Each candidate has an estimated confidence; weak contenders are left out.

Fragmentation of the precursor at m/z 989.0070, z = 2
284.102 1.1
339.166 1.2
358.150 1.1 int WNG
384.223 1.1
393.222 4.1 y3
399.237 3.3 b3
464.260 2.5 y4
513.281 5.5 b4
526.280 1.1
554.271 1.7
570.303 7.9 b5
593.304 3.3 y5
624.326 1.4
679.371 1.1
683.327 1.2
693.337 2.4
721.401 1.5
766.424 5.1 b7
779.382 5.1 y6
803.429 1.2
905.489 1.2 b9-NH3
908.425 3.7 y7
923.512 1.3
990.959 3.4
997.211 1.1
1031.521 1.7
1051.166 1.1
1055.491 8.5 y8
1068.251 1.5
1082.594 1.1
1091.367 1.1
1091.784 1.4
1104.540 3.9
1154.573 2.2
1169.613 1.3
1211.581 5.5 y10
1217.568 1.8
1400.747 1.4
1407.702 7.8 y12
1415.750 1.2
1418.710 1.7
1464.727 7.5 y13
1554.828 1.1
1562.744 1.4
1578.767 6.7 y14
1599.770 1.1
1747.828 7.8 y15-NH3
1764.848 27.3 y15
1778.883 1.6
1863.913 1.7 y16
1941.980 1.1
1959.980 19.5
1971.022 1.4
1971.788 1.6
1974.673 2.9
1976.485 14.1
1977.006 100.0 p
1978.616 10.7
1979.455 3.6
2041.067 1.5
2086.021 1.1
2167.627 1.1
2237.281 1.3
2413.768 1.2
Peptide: IVWNGPVGVFEWEAFAR
Probability correct: 99%
Formula: C96H133N23O23; Error: +2.5 ppm; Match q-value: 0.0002; Termini: one end was not made by the enzyme; Order not fixed by the main ion series: P6-V7, G8-V9, F15-R17

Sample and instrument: The sample material stems from Mus musculus. Conditions of this sample: treatment: proximity-dependent biotinylation of Lima1 interactors; extract: anti-biotin antibody enrichment of biotinylated peptides. Digestion of the proteins employed trypsin. The spectra were recorded on timsTOF Pro. Where isotope peaks gave a fragment's charge, it was converted to its singly charged m/z.